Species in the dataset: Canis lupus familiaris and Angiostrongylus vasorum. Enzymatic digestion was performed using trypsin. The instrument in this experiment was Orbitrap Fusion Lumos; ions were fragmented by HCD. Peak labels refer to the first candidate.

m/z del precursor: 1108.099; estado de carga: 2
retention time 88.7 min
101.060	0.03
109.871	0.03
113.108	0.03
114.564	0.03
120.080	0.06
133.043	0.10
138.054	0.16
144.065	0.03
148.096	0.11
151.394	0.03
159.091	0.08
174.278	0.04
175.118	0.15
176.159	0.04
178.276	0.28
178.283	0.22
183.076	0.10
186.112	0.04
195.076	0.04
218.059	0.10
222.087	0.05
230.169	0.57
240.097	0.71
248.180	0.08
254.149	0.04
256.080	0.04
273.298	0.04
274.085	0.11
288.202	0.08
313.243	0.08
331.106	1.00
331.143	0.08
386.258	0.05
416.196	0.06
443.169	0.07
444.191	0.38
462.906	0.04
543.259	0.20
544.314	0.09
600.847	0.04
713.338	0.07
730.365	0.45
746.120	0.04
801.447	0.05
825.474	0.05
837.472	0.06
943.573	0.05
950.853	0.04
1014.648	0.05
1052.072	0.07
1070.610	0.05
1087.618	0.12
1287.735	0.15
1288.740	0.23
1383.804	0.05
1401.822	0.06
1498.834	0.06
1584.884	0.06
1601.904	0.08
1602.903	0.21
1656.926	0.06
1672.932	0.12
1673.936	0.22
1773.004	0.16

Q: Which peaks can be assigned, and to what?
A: C(cam) immonium (133.043) | y1 (175.118) | cleaved tag (230.169) | b2 (274.085) | y2 (288.202) | b3 (331.106) | int. C(cam)GL (331.143) | a4 (416.196) | int. PGQC(cam) (443.169) | b4 (444.191) | b5 (543.259) | y6-NH3 (713.338) | y6 (730.365) | y12++ (801.447) | y7 (1087.618) | y9 (1287.735) | y9 isotope (1288.740) | y10-NH3 (1383.804) | y12 (1601.904) | y13 (1672.932) | y13 isotope (1673.936)

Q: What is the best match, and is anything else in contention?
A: (ac)-AC(cam)GLVASNLSLK(tmt)PGQC(cam)LR (prob. 99%)